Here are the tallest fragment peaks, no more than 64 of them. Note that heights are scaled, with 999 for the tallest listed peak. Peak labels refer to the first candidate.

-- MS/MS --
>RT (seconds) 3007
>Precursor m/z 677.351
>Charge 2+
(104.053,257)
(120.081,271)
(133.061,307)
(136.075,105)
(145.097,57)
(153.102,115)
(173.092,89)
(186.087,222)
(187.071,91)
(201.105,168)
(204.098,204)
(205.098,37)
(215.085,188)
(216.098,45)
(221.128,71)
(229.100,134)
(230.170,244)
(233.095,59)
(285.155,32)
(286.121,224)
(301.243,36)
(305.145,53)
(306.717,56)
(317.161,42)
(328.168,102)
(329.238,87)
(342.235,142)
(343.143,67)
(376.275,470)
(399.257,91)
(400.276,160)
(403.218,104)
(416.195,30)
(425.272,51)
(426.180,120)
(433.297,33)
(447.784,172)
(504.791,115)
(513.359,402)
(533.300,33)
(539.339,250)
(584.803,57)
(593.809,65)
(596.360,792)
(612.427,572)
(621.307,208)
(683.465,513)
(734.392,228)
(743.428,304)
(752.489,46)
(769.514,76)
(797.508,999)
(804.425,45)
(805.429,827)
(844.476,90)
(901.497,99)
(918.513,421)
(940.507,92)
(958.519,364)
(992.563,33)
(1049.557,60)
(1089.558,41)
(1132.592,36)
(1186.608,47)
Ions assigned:
immonium M 104.05
immonium F 120.08
y(1) 133.06
y(2)-H2O 186.09
y(2)-NH3 187.07
y(2) 204.10
y(2) M+1 205.10
whole tag 230.17
y(3) 305.15
b(3) 621.31
b(4) 734.39
b(5) 805.43
b(6) 918.51
b(7) 1049.56
b(8)-H2O 1132.59
Peptide matches:
  (+229.16)-FEDIAIMTAN (firm)
Matched intensity: 30%
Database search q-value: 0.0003
Source protein: Iron-containing alcohol dehydrogenase (DQK91_21595, A0A6P1Z9T4)
Protein positions: 357-366
Protein's organism: Oceanidesulfovibrio marinus
Residues whose order the peaks leave open: F1-D3

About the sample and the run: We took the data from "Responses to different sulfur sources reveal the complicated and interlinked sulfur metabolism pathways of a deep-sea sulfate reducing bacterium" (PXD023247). The origin of the sample is Oceanidesulfovibrio marinus. Sample details: run type: fraction series; strain: CS1; material: cells. Protease for the digest: trypsin. The spectra come from Q Exactive Plus, and fragmentation was by HCD.